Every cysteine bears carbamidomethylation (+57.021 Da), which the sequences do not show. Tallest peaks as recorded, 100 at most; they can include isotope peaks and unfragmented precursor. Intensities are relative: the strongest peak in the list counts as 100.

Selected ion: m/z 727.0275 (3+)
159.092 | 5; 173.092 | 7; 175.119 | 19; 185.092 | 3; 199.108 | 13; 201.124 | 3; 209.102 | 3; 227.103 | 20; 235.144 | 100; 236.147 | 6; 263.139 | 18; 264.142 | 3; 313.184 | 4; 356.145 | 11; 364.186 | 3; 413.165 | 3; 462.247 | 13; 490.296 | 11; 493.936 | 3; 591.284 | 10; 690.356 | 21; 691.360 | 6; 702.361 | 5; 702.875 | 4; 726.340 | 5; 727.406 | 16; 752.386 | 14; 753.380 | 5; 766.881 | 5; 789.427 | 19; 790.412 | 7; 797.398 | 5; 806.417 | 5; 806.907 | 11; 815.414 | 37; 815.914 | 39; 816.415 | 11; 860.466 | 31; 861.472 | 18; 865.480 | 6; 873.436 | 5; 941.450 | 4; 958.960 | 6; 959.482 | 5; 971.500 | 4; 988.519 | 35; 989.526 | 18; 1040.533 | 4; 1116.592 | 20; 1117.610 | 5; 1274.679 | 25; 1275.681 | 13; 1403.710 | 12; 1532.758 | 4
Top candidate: YVTADPEEGTKQAVVETWR
P(correct): 0.99
Chemical formula: C96H147N25O33
Matched intensity: 84%
Backbone bonds with an ion: 14 of 18
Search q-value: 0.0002
Measured neutral mass: 2178.061 Da
Fragment matches:
175.119,y1+
462.247,y3+
591.284,y4+
690.356,y5+
789.427,y6+
860.466,y7+
988.519,y8+
1116.592,y9+
1274.679,y11+
1403.710,y12+
702.361,y12++
1532.758,y13+
766.881,y13++
815.414,y14++
958.960,y17++
263.139,b2+
364.186,b3+
971.500,y8-NH3+
806.417,y14-H2O++
806.907,y14-NH3++
235.144,a2+
173.092,internal TA
199.108,internal PE-CO
201.124,internal VT
227.103,internal PE
356.145,internal PEE
413.165,internal ADPE
159.092,immonium W
236.147,a2+ isotope
264.142,b2+ isotope
691.360,y5+ isotope
815.914,y14++ isotope
816.415,y14++ 2nd isotope
861.472,y7+ isotope
989.526,y8+ isotope
1275.681,y11+ isotope

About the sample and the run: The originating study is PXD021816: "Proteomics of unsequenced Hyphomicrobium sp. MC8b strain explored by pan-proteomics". Derived from Hyphomicrobium sp. MC8b. Conditions of this sample: strain: MC8b; material: cells; medium: mineral minimal medium; time: exponential phase; genome: PRJEB40967. Proteins were digested with trypsin. Mass spectrometer: Q Exactive HF.